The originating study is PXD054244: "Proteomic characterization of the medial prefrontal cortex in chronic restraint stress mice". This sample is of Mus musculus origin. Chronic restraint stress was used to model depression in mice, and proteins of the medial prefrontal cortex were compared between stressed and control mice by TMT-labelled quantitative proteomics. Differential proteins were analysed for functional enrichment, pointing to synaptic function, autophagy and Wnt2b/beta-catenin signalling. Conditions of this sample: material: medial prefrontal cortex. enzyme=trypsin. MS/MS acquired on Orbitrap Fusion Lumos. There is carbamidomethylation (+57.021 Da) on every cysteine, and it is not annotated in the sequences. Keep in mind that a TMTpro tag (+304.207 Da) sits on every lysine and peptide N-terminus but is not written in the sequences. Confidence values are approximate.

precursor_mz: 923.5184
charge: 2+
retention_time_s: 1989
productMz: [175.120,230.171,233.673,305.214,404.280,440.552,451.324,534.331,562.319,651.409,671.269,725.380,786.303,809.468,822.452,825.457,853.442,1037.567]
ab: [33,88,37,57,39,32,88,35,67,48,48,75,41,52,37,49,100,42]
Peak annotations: {"y1": 451.324, "y3": 651.409, "y5": 809.468, "b2": 562.319, "b3": 725.380, "b4": 853.442, "b6": 1037.567, "a2": 534.331, "whole tag": 305.214}
What it could be:
#1 QEYQALSAAEK (confident, 99%)
PTMs: only the fixed ones | Error: +5.0 ppm | Intensity explained: 58% | Bond coverage: 6 of 10 | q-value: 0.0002 | From protein: Small ribosomal subunit protein mS27 (Mrps27, Q8BK72) | Residues: 403-413 | Species: Mus musculus | Neutral mass: 1845.022 Da | Stretches of unproven order: Q1-E2, A5-L6, S7-A8, A9-E10